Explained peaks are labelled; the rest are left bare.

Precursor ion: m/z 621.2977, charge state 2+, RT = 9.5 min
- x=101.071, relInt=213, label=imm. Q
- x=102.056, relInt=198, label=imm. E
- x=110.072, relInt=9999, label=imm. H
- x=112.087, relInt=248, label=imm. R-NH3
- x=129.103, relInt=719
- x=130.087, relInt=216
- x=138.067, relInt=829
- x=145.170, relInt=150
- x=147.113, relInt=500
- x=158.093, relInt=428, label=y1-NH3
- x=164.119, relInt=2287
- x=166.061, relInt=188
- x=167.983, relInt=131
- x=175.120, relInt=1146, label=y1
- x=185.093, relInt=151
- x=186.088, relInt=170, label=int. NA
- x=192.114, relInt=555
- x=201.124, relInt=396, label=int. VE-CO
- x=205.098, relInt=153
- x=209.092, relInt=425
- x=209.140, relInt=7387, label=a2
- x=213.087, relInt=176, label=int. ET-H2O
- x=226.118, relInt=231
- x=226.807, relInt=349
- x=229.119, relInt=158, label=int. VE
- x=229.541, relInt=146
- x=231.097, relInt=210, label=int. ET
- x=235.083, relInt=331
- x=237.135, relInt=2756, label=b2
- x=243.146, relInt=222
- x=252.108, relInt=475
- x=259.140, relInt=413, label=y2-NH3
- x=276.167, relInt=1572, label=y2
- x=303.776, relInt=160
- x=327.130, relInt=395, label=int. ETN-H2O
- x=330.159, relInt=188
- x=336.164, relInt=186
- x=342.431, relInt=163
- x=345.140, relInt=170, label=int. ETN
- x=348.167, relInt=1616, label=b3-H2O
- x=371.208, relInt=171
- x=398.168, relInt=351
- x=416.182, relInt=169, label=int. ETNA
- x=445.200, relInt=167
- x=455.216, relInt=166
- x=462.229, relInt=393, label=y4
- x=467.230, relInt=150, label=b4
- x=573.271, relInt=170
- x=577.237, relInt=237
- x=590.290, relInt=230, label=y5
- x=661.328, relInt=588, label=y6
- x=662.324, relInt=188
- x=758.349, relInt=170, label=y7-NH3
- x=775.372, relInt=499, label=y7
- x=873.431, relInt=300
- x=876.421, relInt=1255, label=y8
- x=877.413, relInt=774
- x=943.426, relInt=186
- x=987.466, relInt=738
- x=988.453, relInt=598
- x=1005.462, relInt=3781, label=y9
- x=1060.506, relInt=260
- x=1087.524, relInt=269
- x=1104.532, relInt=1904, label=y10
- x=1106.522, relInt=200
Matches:
* HVETNAQGETR, 0.99
PTMs: none; Chemical formula: C49H80N18O20; Calculated monoisotopic mass: 1240.5796 Da; Bonds covered: 9 of 10; Protein match: Gelsolin (Gel, Q07171); Location: 183-193; Taxon: Drosophila melanogaster; Observed mass: 1240.581 Da

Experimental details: Sample: Drosophila melanogaster. Recorded for this sample: extract: affinity pull-down. Enzymatic digestion was performed using trypsin. Acquisition details: instrument Q Exactive, fragmentation HCD.